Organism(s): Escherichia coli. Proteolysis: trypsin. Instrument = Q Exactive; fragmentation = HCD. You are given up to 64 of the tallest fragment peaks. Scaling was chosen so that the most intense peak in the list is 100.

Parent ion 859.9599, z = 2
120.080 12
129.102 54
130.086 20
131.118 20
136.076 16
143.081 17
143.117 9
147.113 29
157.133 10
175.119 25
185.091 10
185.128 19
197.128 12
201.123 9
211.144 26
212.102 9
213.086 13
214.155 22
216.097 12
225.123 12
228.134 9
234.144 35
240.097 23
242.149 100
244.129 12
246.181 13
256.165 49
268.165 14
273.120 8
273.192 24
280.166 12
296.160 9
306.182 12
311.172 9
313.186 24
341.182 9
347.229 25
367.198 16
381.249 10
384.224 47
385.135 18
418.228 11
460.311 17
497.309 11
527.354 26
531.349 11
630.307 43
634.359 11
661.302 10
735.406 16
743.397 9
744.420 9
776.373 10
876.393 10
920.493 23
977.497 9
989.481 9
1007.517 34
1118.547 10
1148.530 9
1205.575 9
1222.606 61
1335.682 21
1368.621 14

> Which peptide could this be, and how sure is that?
AALQISQSGQTCALLSK
Chance of being right: 99%

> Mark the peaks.
y1-H2O = 129.102 | y1-NH3 = 130.086 | b2 = 143.081 | y1 = 147.113 | y2 = 234.144 | b3 = 256.165 | int. QSG = 273.120 | int. ALQ = 313.186 | y3 = 347.229 | b4-NH3 = 367.198 | b4 = 384.224 | y4 = 460.311 | b5 = 497.309 | y5 = 531.349 | y6 = 634.359 | y7 = 735.406 | y9 = 920.493 | y10 = 1007.517 | y11-NH3 = 1118.547 | y12-NH3 = 1205.575 | y12 = 1222.606 | y13 = 1335.682